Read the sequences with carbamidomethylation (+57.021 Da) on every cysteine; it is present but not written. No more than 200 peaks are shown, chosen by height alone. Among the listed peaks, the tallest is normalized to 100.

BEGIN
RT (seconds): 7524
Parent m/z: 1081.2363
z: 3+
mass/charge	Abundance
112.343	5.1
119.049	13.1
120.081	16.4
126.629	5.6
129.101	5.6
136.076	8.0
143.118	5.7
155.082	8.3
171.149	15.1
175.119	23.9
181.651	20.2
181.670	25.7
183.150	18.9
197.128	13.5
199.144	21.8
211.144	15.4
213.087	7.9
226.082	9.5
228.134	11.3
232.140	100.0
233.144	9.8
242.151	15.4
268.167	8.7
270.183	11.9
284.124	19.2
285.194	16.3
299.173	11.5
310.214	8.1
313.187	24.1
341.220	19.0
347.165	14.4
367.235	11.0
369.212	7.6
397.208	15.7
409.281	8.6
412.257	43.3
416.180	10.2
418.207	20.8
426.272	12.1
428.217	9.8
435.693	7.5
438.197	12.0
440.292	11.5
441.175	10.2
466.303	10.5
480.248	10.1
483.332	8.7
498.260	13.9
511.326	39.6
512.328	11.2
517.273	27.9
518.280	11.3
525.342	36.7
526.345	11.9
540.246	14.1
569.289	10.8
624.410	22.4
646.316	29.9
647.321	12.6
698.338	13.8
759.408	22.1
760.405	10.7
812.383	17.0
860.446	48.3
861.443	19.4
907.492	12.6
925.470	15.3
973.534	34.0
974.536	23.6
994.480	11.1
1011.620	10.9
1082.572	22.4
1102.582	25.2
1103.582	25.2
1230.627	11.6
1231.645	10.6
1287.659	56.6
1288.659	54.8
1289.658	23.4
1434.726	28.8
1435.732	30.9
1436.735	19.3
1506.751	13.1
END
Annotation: 175.12: y1 +R | 232.14: y2 +G | 347.17: y3 +D | 418.21: y4 +A | 517.27: y5 +V | 646.32: y6 +E | 759.41: y7 +L | 860.45: y8 +T | 973.53: y9 +I | 1102.58: y10 +E | 1230.63: y11 +Q | 1287.66: y12 +G | 1434.73: y13 +F | 199.14: b2 +VV | 270.18: b3 +A | 341.22: b4 +A | 511.33: b6 +GL | 624.41: b7 +L | 171.15: a2 | 483.33: a6 | 183.15: internal LP-CO | 211.14: internal LP | 213.09: internal PD | 228.13: internal NL | 242.15: internal VAA | 284.12: internal PDA | 299.17: internal VAAG | 313.19: internal AAGL | 397.21: internal LPDA | 416.18: internal TAEN | 428.22: internal AENL | 498.26: internal PDALT | 120.08: imm F | 233.14: y2 isotope | 512.33: b6 isotope | 518.28: y5 isotope | 647.32: y6 isotope | 760.41: y7 isotope | 861.44: y8 isotope | 974.54: y9 isotope | 1103.58: y10 isotope | 1288.66: y12 isotope | 1289.66: y12 2nd isotope | 1435.73: y13 isotope | 1436.74: y13 2nd isotope
Top candidate: VVAAGLLPDALTAENLSTAFGQEITLEVADGR 0.99
PTMs: none
Calculated monoisotopic mass: 3240.6878 Da
Mass error: -0.2 ppm
Explained intensity: 67%
Bond coverage: 18 of 31
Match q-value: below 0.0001
Source protein: Probable conserved ATP-binding protein ABC transporter (Rv3041c, I6YF11)
Protein positions: 240-271
Protein's organism: Mycobacterium tuberculosis
Residues the ladder does not order: G5-L6, P8-A19

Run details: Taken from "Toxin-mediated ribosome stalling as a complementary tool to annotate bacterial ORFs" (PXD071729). Species: Mycobacterium tuberculosis H37Rv. Peptides were produced with trypsin as the protease. Which instrument? Orbitrap Eclipse.